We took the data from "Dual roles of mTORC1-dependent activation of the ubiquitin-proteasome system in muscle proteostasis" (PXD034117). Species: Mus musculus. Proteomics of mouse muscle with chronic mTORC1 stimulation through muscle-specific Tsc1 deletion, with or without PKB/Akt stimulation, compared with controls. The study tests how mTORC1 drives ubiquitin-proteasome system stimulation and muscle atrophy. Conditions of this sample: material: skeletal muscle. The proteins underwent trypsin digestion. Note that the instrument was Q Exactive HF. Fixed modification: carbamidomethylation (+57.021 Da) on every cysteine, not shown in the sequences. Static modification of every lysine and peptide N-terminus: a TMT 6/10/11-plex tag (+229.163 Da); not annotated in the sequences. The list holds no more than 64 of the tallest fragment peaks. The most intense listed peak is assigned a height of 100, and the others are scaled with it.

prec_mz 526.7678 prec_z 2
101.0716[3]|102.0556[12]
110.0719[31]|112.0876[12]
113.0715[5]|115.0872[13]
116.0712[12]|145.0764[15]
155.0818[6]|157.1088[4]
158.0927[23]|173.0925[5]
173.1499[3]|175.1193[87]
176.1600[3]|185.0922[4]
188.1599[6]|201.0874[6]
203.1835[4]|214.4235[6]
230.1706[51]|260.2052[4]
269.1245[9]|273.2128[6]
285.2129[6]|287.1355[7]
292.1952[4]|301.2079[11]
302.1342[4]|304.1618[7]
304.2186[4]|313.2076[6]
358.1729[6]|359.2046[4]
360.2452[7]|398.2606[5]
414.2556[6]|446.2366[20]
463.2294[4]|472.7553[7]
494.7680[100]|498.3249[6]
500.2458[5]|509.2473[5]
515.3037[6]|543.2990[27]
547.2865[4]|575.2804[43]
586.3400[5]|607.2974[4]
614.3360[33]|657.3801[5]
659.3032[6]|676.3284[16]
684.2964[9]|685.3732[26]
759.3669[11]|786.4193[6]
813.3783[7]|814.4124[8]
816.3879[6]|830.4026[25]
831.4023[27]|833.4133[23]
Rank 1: M[Oxidation]TEAAER, probability 99%
Modified residues: oxidation on M1
Precursor mass error: +3.7 ppm
Share of listed intensity explained: 59%
Cleavages seen: 5 of 6
Observed mass: 1051.521 Da
Assignments:
immonium E: 102.0556
immonium R-NH3: 112.0876
y1-H2O: 157.1088
y1-NH3: 158.0927
y1: 175.1193
intact tag: 230.1706
y2-NH3: 287.1355
internal-TEA: 302.1342
y2: 304.1618
y3-NH3: 358.1729
b2-CH4SO: 414.2556
y4: 446.2366
precursor-CH4SO^2+: 494.7680
b3-CH4SO: 543.2990
y5: 575.2804
b3: 607.2974
b4-CH4SO: 614.3360
y6-NH3: 659.3032
y6: 676.3284
b5-CH4SO: 685.3732
b6-CH4SO: 814.4124